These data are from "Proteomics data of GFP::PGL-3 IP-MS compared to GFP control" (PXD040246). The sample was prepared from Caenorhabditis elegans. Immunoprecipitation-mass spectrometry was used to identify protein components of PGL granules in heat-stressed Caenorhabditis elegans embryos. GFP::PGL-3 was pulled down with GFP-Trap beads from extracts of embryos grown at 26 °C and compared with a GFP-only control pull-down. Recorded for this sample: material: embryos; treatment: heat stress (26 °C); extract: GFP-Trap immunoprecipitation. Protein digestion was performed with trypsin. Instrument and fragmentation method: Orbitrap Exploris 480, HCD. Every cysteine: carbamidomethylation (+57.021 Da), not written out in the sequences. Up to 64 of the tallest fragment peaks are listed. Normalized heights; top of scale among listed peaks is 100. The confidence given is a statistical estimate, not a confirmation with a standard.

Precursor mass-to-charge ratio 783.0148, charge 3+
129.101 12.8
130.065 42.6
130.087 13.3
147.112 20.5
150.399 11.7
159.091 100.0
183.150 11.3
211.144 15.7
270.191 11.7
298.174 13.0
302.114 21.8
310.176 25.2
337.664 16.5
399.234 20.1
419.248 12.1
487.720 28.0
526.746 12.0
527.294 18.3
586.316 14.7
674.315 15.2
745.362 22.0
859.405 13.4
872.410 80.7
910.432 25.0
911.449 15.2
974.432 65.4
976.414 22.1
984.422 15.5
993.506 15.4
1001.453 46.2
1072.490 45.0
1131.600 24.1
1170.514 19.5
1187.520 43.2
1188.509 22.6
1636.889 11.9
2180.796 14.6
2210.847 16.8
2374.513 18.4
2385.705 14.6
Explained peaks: {"y1": 147.112, "y2": 310.176, "y4": 586.316, "y7": 872.410, "y8": 1001.453, "y9": 1072.490, "y10": 1187.520, "b2": 270.191, "b3": 399.234, "b4": 527.294, "b5++": 337.664, "b6": 745.362, "b7": 859.405, "b8": 974.432, "b8++": 487.720, "y1-H2O": 129.101, "y1-NH3": 130.087, "y8-NH3": 984.422, "b8-CH4SO": 910.432, "internal DW": 302.114, "W immonium": 159.091}
Leading candidate: RLEQM[Oxidation]ANDWDAEGNDYLYK (prob. 99%)
Theoretical neutral mass: 2346.0223 Da
Explained intensity: 67%
Protein's organism: Caenorhabditis elegans
Precursor neutral mass: 2346.023 Da